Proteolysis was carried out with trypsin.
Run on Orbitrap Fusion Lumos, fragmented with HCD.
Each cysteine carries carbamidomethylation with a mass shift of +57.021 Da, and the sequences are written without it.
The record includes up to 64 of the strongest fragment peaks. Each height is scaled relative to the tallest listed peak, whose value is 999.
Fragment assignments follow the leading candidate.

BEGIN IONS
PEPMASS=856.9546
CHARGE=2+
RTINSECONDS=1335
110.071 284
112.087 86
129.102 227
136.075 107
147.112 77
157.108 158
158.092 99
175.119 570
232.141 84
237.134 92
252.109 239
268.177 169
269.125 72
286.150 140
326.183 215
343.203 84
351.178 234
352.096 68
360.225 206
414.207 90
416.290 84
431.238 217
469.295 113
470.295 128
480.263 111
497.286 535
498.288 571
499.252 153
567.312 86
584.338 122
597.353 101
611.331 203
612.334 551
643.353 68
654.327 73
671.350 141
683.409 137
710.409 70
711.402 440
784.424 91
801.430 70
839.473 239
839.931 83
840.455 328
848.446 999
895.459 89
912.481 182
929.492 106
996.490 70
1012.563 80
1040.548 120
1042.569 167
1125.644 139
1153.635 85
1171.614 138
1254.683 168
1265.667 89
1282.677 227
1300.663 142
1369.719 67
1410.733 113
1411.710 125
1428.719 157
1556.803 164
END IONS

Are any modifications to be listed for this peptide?
No, there is none to report.

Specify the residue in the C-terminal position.
R, that is, arginine.

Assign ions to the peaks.
175.119  y1 +R
431.238  y3 +QQ
801.430  y6 +QLE
929.492  y7 +Q
1042.569  y8 +L
1171.614  y9 +E
1300.663  y10 +E
1428.719  y11 +Q
1556.803  y12 +K
671.350  b5
784.424  b6 +L
912.481  b7 +Q
1040.548  b8 +Q
1153.635  b9 +L
1282.677  b10 +E
1410.733  b11 +Q
157.108  y1-H2O
158.092  y1-NH3
286.150  y2-NH3
414.207  y3-NH3
268.177  b2-NH3
654.327  b5-NH3
895.459  b7-NH3
1265.667  b10-NH3
643.353  a5
1012.563  a8
1125.644  a9
1254.683  a10
848.446  precursor-NH3^2
499.252  int(ELQQ)
112.087  imm(R-NH3)

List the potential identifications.
RKQEELQQLEQQR (confident, 99%)

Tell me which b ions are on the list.
b5, b6, b7, b8, b9, b10 and b11.

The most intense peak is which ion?
m/z 848.446 is labelled precursor-NH3^2, which refers to the whole peptide after loss of ammonia.